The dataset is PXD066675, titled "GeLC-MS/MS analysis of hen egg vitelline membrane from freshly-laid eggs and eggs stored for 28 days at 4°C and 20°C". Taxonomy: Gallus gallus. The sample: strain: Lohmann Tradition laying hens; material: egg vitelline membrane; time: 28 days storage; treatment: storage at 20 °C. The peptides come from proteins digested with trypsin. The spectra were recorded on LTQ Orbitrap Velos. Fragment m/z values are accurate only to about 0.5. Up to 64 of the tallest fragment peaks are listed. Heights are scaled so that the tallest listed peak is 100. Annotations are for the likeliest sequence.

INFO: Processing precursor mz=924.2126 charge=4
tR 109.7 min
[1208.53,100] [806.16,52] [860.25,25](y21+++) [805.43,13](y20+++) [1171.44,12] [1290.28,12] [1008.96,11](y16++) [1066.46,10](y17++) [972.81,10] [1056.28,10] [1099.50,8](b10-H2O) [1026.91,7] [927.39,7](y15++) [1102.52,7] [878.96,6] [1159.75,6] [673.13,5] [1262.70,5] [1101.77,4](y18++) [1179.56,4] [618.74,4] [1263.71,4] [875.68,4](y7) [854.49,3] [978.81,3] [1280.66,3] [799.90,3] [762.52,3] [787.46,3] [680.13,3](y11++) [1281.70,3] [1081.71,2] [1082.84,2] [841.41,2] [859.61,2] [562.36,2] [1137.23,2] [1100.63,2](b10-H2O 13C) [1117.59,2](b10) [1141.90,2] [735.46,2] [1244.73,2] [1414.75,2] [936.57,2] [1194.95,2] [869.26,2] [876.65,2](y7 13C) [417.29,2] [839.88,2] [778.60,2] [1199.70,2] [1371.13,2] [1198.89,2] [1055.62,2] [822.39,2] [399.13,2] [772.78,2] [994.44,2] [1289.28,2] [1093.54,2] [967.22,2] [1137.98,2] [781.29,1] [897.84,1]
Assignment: IATDESYSSYYPDADYPLVK[Carbamidomethyl]VLRDPIYVEVR - 50%; IATDESYSSYYPDADYPLVKVLRD[Carbamidomethyl]PIYVEVR - 20%